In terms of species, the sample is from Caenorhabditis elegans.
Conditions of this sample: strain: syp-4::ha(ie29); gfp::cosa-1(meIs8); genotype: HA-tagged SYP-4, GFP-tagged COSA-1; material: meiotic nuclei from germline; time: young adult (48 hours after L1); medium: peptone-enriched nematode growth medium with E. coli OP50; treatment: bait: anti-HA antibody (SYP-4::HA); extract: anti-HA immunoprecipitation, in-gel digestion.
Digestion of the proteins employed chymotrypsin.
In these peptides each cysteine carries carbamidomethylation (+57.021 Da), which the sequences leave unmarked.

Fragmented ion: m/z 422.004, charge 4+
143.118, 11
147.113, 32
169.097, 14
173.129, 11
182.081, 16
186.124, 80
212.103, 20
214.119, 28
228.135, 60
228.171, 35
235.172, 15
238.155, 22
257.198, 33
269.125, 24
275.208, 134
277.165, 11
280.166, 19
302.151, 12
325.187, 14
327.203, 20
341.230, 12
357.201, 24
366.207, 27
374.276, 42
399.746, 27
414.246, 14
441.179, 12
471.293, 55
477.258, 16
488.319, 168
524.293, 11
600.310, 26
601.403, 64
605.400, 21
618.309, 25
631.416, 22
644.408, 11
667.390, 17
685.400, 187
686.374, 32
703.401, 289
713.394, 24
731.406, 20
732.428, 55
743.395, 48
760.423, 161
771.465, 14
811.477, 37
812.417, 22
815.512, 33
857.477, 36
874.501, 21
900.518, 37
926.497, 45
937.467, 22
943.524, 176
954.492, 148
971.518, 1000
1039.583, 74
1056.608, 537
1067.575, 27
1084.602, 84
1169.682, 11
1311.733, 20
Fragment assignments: y1 +K at 147.11, y2 +K at 275.21, y3 +V at 374.28, y4 +N at 488.32, y5 +I at 601.40, b5 at 703.40, b6 +G at 760.42, b7 +P at 857.48, b8 +N at 971.52, b9 +I at 1084.60, b11 +IN at 1311.73, y2-H2O at 257.20, y4-NH3 at 471.29, b5-NH3 at 686.37, b6-NH3 at 743.40, b8-NH3 at 954.49, b8-H2O++ at 477.26, b9-NH3 at 1067.58, a6 at 732.43, a8 at 943.52, a9 at 1056.61, int(NV-CO) at 186.12, int(PN) at 212.10, int(NV) at 214.12, int(NI) at 228.14, int(VK) at 228.17, int(GPN) at 269.13, int(PNI) at 325.19, int(INV) at 327.20
Best match: KRRFDGPNIINVKK (prob. 0.99)
Modified residues: none | Elemental formula: C75H129N25O19 | Theoretical neutral mass: 1683.9897 Da | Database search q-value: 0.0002 | Protein's organism: Caenorhabditis elegans | Measured neutral mass: 1683.987 Da | Specificity: one end was not made by the enzyme | Order not shown by the fragments: K1-D5